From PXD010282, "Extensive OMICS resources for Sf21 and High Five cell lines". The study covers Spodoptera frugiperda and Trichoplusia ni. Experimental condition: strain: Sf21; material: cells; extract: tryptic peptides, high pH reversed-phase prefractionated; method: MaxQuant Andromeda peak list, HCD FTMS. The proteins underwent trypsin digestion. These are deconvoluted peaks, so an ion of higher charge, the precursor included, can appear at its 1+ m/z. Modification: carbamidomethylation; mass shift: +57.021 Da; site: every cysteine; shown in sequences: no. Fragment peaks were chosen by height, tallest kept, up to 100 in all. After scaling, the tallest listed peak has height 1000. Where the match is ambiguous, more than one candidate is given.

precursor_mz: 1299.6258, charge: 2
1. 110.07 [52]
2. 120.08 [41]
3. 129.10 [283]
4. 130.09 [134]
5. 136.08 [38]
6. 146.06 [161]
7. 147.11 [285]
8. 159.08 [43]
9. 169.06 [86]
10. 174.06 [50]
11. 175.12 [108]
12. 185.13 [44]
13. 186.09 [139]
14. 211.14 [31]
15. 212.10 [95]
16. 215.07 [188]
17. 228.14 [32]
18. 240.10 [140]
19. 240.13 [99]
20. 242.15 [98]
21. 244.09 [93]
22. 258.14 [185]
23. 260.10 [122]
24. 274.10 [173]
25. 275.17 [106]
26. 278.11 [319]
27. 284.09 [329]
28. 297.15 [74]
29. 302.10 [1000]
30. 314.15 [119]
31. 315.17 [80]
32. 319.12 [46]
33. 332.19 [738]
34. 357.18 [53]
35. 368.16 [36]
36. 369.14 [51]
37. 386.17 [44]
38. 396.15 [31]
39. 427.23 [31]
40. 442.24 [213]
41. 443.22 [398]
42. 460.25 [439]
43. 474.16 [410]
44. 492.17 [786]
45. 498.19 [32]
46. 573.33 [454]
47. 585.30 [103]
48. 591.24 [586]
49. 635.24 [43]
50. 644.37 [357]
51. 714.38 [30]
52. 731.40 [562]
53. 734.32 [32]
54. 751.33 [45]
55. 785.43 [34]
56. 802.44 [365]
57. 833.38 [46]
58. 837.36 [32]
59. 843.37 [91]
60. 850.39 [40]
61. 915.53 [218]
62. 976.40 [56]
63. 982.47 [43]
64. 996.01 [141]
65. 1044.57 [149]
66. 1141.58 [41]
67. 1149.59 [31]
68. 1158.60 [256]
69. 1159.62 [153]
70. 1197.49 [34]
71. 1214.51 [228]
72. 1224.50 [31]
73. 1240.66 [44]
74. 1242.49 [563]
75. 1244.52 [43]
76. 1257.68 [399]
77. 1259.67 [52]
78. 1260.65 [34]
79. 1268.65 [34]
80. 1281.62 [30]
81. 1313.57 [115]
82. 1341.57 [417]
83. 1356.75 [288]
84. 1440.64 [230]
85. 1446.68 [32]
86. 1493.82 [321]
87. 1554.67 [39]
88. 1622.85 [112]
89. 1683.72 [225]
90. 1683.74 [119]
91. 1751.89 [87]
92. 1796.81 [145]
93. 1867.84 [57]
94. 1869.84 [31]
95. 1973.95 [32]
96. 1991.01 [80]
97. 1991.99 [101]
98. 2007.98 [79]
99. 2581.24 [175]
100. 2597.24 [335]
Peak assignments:
* 147.11 = y1 +K
* 275.17 = y2 +Q
* 332.19 = y3 +G
* 460.25 = y4 +Q
* 573.33 = y5 +L
* 644.37 = y6 +A
* 731.40 = y7 +S
* 802.44 = y8 +A
* 915.53 = y9 +L
* 1044.57 = y10 +E
* 1158.60 = y11 +N
* 1257.68 = y12 +V
* 1356.75 = y13 +V
* 1493.82 = y14 +H
* 1622.85 = y15 +E
* 1751.89 = y16 +E
* 274.10 = b3 +DAS
* 492.17 = b4 +W[Dioxidation]
* 591.24 = b5 +V
* 976.40 = b8 +QQE
* 1242.49 = b10 +EH
* 1341.57 = b11 +V
* 1440.64 = b12 +V
* 1554.67 = b13 +N
* 1683.72 = b14 +E
* 1796.81 = b15 +L
* 1867.84 = b16 +A
* 129.10 = y1-H2O
* 130.09 = y1-NH3
* 258.14 = y2-NH3
* 315.17 = y3-NH3
* 442.24 = y4-H2O
* 443.22 = y4-NH3
* 714.38 = y7-NH3
* 785.43 = y8-NH3
* 1141.58 = y11-NH3
* 1240.66 = y12-NH3
* 1991.01 = y18-NH3
* 996.01 = y18-NH3 2+
* 169.06 = b2-H2O
* 474.16 = b4-H2O
* 1224.50 = b10-H2O
* 159.08 = a2
* 1214.51 = a10
* 1313.57 = a11
* 185.13 = int. LA
* 186.09 = int. QG
* 228.14 = int. VQ
* 242.15 = int. LQ
* 244.09 = int. NE
* 314.15 = int. QGQ
* 357.18 = int. NEL
* 368.16 = int. QQE-H2O
* 386.17 = int. QQE
* 396.15 = int. EEH
* 427.23 = int. LQGQ
* 110.07 = imm. H
Candidates:
#1 DASW[Dioxidation]VQQEEHVVNELASALQGQK (fairly confident)
Mods: dioxidation on W4 | Formula: C110H172N32O41 | Error: +0.5 ppm | Share of listed intensity explained: 71% | Bonds covered: 19 of 22 | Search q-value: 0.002